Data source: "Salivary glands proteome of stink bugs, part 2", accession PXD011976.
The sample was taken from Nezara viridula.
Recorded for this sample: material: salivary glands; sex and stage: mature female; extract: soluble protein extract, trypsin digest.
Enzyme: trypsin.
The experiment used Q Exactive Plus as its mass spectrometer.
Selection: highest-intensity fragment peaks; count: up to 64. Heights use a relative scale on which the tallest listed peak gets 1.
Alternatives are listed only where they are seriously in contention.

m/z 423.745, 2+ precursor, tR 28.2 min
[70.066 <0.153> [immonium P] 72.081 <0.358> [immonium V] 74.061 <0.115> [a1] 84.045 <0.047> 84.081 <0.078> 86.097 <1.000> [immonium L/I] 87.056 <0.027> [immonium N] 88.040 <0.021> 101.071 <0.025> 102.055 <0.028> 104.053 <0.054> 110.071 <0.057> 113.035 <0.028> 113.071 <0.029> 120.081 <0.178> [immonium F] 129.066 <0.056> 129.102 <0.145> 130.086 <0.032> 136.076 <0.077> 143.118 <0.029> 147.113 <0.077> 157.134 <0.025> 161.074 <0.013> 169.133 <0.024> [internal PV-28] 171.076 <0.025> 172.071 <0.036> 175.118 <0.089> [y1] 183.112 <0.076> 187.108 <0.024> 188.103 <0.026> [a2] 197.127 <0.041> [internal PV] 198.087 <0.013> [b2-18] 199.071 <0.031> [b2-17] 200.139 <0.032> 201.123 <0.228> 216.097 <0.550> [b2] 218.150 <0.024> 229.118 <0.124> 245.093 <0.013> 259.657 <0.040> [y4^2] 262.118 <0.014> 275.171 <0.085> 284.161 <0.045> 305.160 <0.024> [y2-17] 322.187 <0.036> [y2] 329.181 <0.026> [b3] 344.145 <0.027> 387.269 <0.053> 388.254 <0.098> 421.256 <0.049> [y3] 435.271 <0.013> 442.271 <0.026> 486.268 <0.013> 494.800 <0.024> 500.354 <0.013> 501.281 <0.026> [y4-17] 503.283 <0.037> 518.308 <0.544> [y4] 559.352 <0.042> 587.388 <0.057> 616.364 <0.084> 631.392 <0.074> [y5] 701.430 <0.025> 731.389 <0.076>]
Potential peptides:
#1 TNIPVFR [0.99]
Molecular formula: C39H63N11O10; Monoisotopic mass: 845.4759 Da; Cleavages seen: 5 of 6; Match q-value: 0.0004; Protein: PX domain-containing protein (NEZAVI_LOCUS3861, A0A9P0H3R9); Protein positions: 126-132; Neutral mass: 845.475 Da; Stretches of unproven order: T1-N2
Likely co-fragmented peptide: LDLDIGAK (2+, m/z 422.74): y1 147.113, y2 218.150, b2 229.118, y3 275.171, y4 388.254, y5 503.283, y6 616.364, y7 731.389